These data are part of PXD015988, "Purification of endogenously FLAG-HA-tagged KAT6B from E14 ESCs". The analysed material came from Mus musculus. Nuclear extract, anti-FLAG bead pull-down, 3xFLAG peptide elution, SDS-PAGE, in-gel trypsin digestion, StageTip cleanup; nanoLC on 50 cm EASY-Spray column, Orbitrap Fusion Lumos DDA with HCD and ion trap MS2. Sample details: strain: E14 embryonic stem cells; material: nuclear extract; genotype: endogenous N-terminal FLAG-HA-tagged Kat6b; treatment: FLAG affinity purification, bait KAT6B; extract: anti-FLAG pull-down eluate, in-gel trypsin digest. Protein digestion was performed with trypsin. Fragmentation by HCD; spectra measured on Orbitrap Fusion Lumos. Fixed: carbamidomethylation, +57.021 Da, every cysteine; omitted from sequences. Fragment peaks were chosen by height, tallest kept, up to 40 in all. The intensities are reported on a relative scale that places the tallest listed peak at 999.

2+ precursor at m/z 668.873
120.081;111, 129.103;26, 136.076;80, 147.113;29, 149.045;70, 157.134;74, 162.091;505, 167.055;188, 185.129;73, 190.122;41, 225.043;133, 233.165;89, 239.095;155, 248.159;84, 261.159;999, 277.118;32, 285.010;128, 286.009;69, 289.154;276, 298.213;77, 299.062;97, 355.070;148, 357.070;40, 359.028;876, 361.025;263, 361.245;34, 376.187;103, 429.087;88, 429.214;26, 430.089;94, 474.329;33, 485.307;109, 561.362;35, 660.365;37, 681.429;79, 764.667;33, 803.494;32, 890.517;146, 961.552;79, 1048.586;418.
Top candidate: (+26)-VYSASLESLLTK
Conf.: high
Intensity explained: 41% | Organism: Mus musculus
Ions assigned:
129.103	y1-H2O
136.076	imm Y
147.113	y1
248.159	y2
261.159	a2
289.154	b2
361.245	y3
376.187	b3
429.214	b4-H2O
474.329	y4
561.362	y5
660.365	prec-NH3++
803.494	y7
890.517	y8
961.552	y9
1048.586	y10